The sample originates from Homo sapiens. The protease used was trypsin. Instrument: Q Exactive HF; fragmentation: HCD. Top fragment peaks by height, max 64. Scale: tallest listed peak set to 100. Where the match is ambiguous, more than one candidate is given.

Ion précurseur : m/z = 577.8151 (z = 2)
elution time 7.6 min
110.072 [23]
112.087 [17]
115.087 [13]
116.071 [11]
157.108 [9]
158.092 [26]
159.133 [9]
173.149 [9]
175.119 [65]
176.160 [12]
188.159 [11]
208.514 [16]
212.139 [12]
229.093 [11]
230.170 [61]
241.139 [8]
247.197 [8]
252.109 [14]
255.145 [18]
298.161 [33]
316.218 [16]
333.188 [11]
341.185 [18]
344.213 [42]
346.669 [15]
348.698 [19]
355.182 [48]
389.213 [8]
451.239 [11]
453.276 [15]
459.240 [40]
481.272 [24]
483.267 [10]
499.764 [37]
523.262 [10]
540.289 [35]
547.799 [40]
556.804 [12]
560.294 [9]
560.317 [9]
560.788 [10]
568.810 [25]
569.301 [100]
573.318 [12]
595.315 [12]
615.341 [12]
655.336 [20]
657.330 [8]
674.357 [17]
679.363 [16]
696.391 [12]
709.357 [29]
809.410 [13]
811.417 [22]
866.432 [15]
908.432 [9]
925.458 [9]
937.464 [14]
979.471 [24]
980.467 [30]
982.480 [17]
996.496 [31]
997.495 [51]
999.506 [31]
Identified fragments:
mz,ion
175.119,y1 +R
333.188,y3 +GT
560.317,y5 +NI
674.357,y6 +N
811.417,y7 +H
344.213,b1 +[TMT6plex]-N
481.272,b2 +H
595.315,b3 +N
709.357,b4 +N
355.182,b4^2
157.108,y1-H2O
158.092,y1-NH3
657.330,y6-NH3
346.669,b4-NH3^2
316.218,a1
453.276,a2
568.810,precursor-H2O^2
569.301,precursor-NH3^2
110.072,immonium H
112.087,immonium R-NH3
230.170,intact tag
Proposed peptide: [TMT6plex]-NHNNIGTR, fairly high, 90%
Modified residues: a TMT 6/10/11-plex tag on the N-terminus | Elemental formula: C44[13C]4H80N17[15N]O15 | Calculated monoisotopic mass: 1153.6155 Da | Mass error: +0.1 ppm | Matched intensity: 44% | Backbone bonds with an ion: 6 of 7 | Species: Homo sapiens | Measured neutral mass: 1153.616 Da | Residues the ladder does not order: G6-T7